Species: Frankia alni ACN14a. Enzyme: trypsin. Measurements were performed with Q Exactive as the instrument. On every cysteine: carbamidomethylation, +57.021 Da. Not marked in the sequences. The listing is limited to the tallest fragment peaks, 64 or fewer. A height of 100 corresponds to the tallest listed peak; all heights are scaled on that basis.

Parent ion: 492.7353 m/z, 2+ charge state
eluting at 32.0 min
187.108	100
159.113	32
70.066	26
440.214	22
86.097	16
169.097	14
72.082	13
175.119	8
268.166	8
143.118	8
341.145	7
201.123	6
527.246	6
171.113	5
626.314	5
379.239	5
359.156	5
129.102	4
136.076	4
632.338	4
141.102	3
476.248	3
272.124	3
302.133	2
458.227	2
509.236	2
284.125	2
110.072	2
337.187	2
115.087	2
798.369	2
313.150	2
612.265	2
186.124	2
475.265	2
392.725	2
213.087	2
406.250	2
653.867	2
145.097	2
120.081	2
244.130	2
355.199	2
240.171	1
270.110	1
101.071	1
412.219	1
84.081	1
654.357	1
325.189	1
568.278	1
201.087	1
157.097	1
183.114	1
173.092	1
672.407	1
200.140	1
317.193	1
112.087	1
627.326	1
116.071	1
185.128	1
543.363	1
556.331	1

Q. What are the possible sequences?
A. SVGDPAVGDPA
Conf.: very strong

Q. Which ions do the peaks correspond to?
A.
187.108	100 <b2>
159.113	32 <a2>
70.066	26 <imm P>
440.214	22 <y5-H2O>
86.097	16 <unknown>
169.097	14 <b2-H2O>
72.082	13 <imm V>
175.119	8 <unknown>
268.166	8 <int PAV>
143.118	8 <int AV-CO>
341.145	7 <b4-H2O>
201.123	6 <unknown>
527.246	6 <b6>
171.113	5 <int AV>
626.314	5 <b7>
379.239	5 <unknown>
359.156	5 <b4>
129.102	4 <int VG-CO>
136.076	4 <unknown>
632.338	4 <unknown>
141.102	3 <unknown>
476.248	3 <unknown>
272.124	3 <int VGD>
302.133	2 <y3>
458.227	2 <y5>
509.236	2 <b6-H2O>
284.125	2 <y3-H2O>
110.072	2 <unknown>
337.187	2 <unknown>
115.087	2 <unknown>
798.369	2 <b9>
313.150	2 <unknown>
612.265	2 <unknown>
186.124	2 <unknown>
475.265	2 <unknown>
392.725	2 <unknown>
213.087	2 <int DP>
406.250	2 <unknown>
653.867	2 <unknown>
145.097	2 <unknown>
120.081	2 <unknown>
244.130	2 <b3>
355.199	2 <unknown>
240.171	1 <unknown>
270.110	1 <int GDP>
101.071	1 <unknown>
412.219	1 <unknown>
84.081	1 <unknown>
654.357	1 <unknown>
325.189	1 <int PAVG>
568.278	1 <unknown>
201.087	1 <unknown>
157.097	1 <int VG>
183.114	1 <unknown>
173.092	1 <unknown>
672.407	1 <unknown>
200.140	1 <unknown>
317.193	1 <unknown>
112.087	1 <unknown>
627.326	1 <unknown>
116.071	1 <unknown>
185.128	1 <unknown>
543.363	1 <unknown>
556.331	1 <unknown>